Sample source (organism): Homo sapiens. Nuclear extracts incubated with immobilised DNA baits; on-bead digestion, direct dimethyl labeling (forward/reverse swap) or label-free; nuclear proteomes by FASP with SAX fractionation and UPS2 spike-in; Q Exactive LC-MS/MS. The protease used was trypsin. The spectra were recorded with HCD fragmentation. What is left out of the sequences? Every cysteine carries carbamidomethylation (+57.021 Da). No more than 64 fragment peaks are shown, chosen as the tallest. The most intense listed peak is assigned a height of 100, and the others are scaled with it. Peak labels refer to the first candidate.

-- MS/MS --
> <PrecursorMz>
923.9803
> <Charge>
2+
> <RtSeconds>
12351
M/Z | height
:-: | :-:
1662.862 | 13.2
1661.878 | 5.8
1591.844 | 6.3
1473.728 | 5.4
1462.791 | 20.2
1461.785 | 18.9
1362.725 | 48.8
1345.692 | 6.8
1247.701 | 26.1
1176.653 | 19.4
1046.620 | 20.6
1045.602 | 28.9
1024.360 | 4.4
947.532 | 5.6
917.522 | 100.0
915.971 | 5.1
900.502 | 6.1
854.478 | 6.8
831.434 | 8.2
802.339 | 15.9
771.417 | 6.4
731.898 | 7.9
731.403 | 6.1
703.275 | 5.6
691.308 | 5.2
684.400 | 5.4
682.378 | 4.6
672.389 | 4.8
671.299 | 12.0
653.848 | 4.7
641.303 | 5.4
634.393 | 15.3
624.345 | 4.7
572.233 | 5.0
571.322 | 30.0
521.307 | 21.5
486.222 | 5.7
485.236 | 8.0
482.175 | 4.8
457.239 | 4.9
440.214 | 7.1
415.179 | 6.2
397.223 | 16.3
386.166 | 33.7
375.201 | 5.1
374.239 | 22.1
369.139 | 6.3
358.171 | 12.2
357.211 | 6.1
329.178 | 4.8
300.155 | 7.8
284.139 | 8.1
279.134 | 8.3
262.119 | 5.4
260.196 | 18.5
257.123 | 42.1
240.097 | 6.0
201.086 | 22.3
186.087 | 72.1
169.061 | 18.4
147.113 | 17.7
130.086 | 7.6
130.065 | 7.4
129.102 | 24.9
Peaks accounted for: y1 147.113, y2 260.196, y3 374.239, y4 521.307, y5 634.393, y7 917.522, y8 1045.602, y9 1176.653, y10 1247.701, y10²⁺ 624.345, y11 1362.725, y12 1461.785, y12²⁺ 731.403, y14 1661.878, y14²⁺ 831.434, b2 186.087, b3 257.123, b4 386.166, b5 485.236, b7 671.299, b8 802.339, b13 1473.728, y1-H2O 129.102, y1-NH3 130.086, y3-NH3 357.211, y7-NH3 900.502, y11-NH3 1345.692, b2-NH3 169.061, b3-NH3 240.097, b4-NH3 369.139, a4 358.171, a5 457.239, int. AE 201.086, int. FN 262.119, int. PW 284.139, int. AEV 300.155, int. LFN 375.201, int. PWL 397.223, int. AEVD 415.179, int. PWLFNI 771.417, y12²⁺+i 731.898, y12+i 1462.791
ID: GQAEVDAMKPWLFNIK, probability 99%
Elemental formula: C85H131N21O23S | Precursor error: +0.7 ppm | Organism: Homo sapiens | Order not shown by the fragments: G1-Q2, P10-W11